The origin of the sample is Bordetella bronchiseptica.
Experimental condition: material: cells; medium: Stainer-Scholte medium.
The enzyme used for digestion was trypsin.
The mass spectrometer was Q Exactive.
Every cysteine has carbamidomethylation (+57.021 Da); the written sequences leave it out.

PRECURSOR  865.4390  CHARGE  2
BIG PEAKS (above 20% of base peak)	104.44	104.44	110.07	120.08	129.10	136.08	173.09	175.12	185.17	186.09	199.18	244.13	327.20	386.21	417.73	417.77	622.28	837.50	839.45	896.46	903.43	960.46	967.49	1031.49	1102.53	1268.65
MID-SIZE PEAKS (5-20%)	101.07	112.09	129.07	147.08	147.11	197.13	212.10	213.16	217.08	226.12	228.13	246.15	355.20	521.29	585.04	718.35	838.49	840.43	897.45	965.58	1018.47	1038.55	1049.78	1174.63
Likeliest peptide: VLNATEAAGPIQDGM[Oxidation]AR, fairly confident, 90%
PTMs: oxidation on M15; Calculated mass: 1728.8465 Da; Mass error: +9.8 ppm; Share of listed intensity explained: 38%; Backbone bonds with an ion: 8 of 16; Taxon: Bordetella bronchiseptica; Order taken from the database: V1-L2, A4-E6, P10-M15
Annotation:
* 101.07 = Q immonium
* 112.09 = R-17 immonium
* 175.12 = y1
* 185.17 = a2
* 213.16 = b2
* 226.12 = internal AGP
* 246.15 = y2
* 327.20 = b3
* 386.21 = y4-64
* 896.46 = y9-64
* 903.43 = y8
* 960.46 = y9
* 967.49 = y10-64
* 1031.49 = y10
* 1102.53 = y11